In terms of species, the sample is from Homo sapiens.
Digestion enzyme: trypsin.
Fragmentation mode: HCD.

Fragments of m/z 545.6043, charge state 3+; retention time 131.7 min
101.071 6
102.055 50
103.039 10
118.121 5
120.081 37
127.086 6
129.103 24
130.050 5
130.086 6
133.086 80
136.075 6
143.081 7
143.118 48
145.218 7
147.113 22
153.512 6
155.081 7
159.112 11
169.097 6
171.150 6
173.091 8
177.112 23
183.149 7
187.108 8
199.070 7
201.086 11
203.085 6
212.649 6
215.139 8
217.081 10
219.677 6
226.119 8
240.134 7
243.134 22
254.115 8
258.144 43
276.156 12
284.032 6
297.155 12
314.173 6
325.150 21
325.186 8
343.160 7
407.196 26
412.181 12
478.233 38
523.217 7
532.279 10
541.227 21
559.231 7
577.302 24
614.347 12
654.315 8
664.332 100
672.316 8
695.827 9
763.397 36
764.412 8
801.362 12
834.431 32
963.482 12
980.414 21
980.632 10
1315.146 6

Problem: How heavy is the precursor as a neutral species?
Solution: 1633.791 Da, i.e. (m/z − 1.00728) × 3.

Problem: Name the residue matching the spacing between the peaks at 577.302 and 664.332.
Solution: The residue mass of serine (S) is 87.032, which matches the gap of 87.030.

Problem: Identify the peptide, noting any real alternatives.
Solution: EAAASEIEAVSVAMEK - 0.99

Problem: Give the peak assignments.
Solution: 102.055 a1; 129.103 y1-H2O; 130.086 y1-NH3; 143.081 internal AA; 147.113 y1; 159.112 internal VS-CO; 169.097 internal VS-H2O; 173.091 a2; 187.108 internal VS; 199.070 internal SE-H2O; 201.086 b2; 203.085 internal AM; 215.139 internal EI-CO; 217.081 internal SE; 243.134 internal EI; 254.115 b3-H2O; 258.144 y2-H2O; 276.156 y2; 314.173 internal IEA; 325.150 b4-H2O; 343.160 b4; 407.196 y3; 412.181 b5-H2O; 478.233 y4; 541.227 b6-H2O; 559.231 b6; 577.302 y5; 654.315 b7-H2O; 664.332 y6; 672.316 b7; 763.397 y7; 801.362 b8; 834.431 y8; 963.482 y9

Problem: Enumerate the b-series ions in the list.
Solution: b2, b4, b6, b7 and b8.

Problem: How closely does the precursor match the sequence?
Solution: With a calculated m/z of 545.6029, the error comes to +2.5 ppm.